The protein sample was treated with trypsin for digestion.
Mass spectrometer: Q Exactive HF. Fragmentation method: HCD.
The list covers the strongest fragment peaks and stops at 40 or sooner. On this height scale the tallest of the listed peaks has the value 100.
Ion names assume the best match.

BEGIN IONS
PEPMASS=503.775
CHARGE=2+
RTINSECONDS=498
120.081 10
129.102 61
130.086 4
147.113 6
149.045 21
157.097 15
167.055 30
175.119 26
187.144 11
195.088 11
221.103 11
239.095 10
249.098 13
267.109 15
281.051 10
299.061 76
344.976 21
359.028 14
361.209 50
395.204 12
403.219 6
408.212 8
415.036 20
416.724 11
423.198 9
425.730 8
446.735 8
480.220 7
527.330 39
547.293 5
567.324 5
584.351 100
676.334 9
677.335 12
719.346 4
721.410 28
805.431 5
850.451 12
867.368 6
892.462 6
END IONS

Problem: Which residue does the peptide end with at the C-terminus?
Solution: R = arginine.

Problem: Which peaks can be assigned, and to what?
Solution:
  175.119 y1 +R
  527.330 y5
  584.351 y6 +G
  721.410 y7 +H
  361.209 y7(2+)
  850.451 y8 +E
  425.730 y8(2+)
  157.097 b2 +GV
  423.198 b4 +EH
  480.220 b5 +G
  719.346 b8 +PAA
  567.324 y6-NH3
  129.102 a2
  395.204 a4
  195.088 internal HG
  249.098 internal EH-H2O
  267.109 internal EH

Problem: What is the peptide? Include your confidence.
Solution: GVEHGPAAIR
P(correct): 99%
Runners-up: -

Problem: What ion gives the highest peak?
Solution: m/z 584.351, ion y6, the last 6 residues (GPAAIR), charge 1+.

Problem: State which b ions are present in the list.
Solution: b2, b4, b5 and b8.

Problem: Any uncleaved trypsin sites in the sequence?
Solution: No.